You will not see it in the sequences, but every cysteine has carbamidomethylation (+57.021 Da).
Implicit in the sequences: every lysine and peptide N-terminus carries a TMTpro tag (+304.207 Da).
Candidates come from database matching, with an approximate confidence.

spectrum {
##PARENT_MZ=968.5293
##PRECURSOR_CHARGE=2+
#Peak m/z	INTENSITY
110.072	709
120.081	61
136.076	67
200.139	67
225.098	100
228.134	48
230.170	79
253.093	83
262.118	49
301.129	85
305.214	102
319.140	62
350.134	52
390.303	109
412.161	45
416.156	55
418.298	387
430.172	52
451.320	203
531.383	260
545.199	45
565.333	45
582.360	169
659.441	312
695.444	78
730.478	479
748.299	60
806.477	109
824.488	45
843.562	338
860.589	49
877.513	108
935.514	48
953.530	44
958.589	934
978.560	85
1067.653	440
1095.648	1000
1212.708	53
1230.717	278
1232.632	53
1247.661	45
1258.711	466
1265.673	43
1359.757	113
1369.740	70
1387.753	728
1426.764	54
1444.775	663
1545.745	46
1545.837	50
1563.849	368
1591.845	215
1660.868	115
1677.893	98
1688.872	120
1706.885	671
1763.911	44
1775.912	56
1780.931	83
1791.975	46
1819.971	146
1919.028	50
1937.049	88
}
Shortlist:
- LIQAIDHYEGFNLV, probability 99%
Molecular formula: C84[13C]7H139N19[15N]2O25 | Calculated monoisotopic mass: 1935.0427 Da | Intensity explained: 76% | Backbone bonds with an ion: 11 of 13 | Protein match: HECT-type E3 ubiquitin transferase (LOC103055317, A0A9F2R4T3) | Protein positions: 283-296 | Organism: Python bivittatus | Measured neutral mass: 1935.044 Da | Order taken from the database: N12-V14
Fragment annotation: 110.072 -> H immonium, 120.081 -> F immonium, 136.076 -> Y immonium, 200.139 -> int NL-CO, 225.098 -> int DH-CO, 228.134 -> int NL, 253.093 -> int DH, 262.118 -> int FN, 301.129 -> int HY, 305.214 -> tag ion, 319.140 -> int GFN, 350.134 -> int YEG, 390.303 -> a1, 412.161 -> int HYE-H2O, 416.156 -> int DHY, 418.298 -> b1, 430.172 -> int HYE, 531.383 -> b2, 545.199 -> int DHYE, 659.441 -> b3, 730.478 -> b4, 843.562 -> b5, 958.589 -> b6, 1067.653 -> a7, 1095.648 -> b7, 1230.717 -> a8, 1258.711 -> b8, 1359.757 -> a9, 1369.740 -> b9-H2O, 1387.753 -> b9, 1426.764 -> b10-H2O, 1444.775 -> b10, 1563.849 -> a11, 1591.845 -> b11, 1688.872 -> b12-NH3

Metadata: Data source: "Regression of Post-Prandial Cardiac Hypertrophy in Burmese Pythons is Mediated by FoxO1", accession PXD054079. The analysed material came from Python bivittatus. The sample: material: heart ventricle tissue; mixed: pooled feeding timepoints (TMT multiplex). Digestion of the proteins employed trypsin. MS/MS acquired on Q Exactive HF-X. Peaks come from MaxQuant's processed lists, in which most multiply charged fragments are given as 1+.